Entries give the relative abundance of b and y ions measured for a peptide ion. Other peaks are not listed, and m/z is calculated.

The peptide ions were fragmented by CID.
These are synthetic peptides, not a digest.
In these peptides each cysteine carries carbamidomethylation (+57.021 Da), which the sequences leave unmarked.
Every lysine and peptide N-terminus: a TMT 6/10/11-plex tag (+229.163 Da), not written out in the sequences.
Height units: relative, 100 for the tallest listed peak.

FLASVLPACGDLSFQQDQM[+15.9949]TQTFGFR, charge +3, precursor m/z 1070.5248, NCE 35
860.5443  100 b_6
627.3250  31 y_5
747.4603  26 b_5
1175.5150  23 y_20^2
1028.6342  22 b_8
526.2772  20 y_4
379.2088  18 y_3
856.4312  18 y_7
1473.7974  18 b_12
1246.5521  16 y_10
1417.1678  16 y_25^2
982.9440  14 y_16^2
755.3835  12 y_6
825.3725  12 y_13^2
1232.0570  10 y_21^2
1707.8977  10 b_14
868.8885  9 y_14^2
1003.4666  9 y_8
1360.7133  9 b_11
1502.6693  9 y_12
561.3598  8 b_3
1131.5251  8 y_9
1188.6648  8 b_9
1374.6107  7 y_11
377.2386  5 b_1
648.3918  5 b_4
925.4305  5 y_15^2
1011.4547  5 y_17^2
1281.5912  5 y_22^2
1560.8293  5 b_13
1649.7377  5 y_13
751.8383  4 y_12^2
957.5970  4 b_7
1736.7697  4 y_14
1835.9563  4 b_15
502.2369  3 y_8^2
566.2662  3 y_9^2
1126.9886  3 y_19^2
1964.8807  3 y_16
490.3227  2 b_2
623.7797  2 y_10^2
1091.4701  2 y_18^2
1245.6863  2 b_10
1964.0149  1 b_16

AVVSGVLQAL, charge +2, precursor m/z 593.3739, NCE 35
742.4661  100 b_6
855.5501  35 b_7
444.2816  29 y_4
499.3441  24 b_3
983.6087  18 b_8
331.1976  12 y_3
687.4036  12 y_7

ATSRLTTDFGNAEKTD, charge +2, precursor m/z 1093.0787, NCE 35
1075.5945  100 b_8
1110.5629  66 y_8
1026.5599  36 b_15^2
976.0361  15 b_14^2
960.5676  14 b_7
1593.8070  13 b_13
592.3503  12 y_3
963.4944  8 y_7
792.4301  5 y_5
942.9786  5 y_15^2
1427.6852  5 y_11
1540.7693  5 y_12
721.3929  4 y_4
906.4730  4 y_6
1222.6630  4 b_9
1225.5898  4 y_9
645.3881  3 b_4
797.4072  3 b_13^2
848.9388  3 y_13^2
859.5199  3 b_6
892.4548  3 y_14^2
1326.6375  3 y_10
1393.7273  3 b_11
1464.7644  3 b_12
758.4722  2 b_5
1279.6843  2 b_10
538.3009  1 b_8^2
770.8882  1 y_12^2

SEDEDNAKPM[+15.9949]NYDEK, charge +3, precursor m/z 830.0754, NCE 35
674.3433  100 b_8^2
805.3413  67 b_5
505.3183  56 y_2
992.4539  56 b_13^2
561.2718  44 b_3
842.4424  44 y_10^2
964.4772  33 y_12^2
1141.5397  33 y_7
785.4210  22 y_9^2
376.2757  11 y_1
571.2735  11 y_7^2
990.4213  11 b_7

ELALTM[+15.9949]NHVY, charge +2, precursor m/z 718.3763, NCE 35
578.3051  100 b_8^2
627.8394  88 b_9^2
532.2514  20 y_4
1018.5441  18 b_7
656.4180  13 b_4
543.3340  8 b_3
757.4657  8 b_5
904.5011  8 b_6
472.2969  6 b_2
359.2128  5 b_1
679.2868  5 y_5
418.2085  4 y_3
780.3345  4 y_6
964.4557  3 y_8
1155.6029  3 b_8
893.4186  2 y_7
1077.5398  2 y_9
281.1496  1 y_2

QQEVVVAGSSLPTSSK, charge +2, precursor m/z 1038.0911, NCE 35
983.5723  100 b_7
748.4402  34 y_5
912.5352  28 b_6
1163.6470  27 y_10
813.4668  25 b_5
1092.6099  24 y_9
714.3984  18 b_4
1262.7153  17 y_11
615.3300  14 b_3
1361.7838  12 y_12
1327.7419  9 b_11
948.5563  8 y_7
861.5243  6 y_6
1127.6259  5 b_9
1214.6578  5 b_10
1460.8522  5 y_13
486.2874  4 b_2
358.2288  3 b_1
376.2757  3 y_1
550.3398  3 y_3
1717.9534  3 y_15
463.3078  2 y_2
730.9297  2 y_13^2
1589.8948  2 y_14
1699.9064  2 b_15
651.3875  1 y_4
1525.8423  1 b_13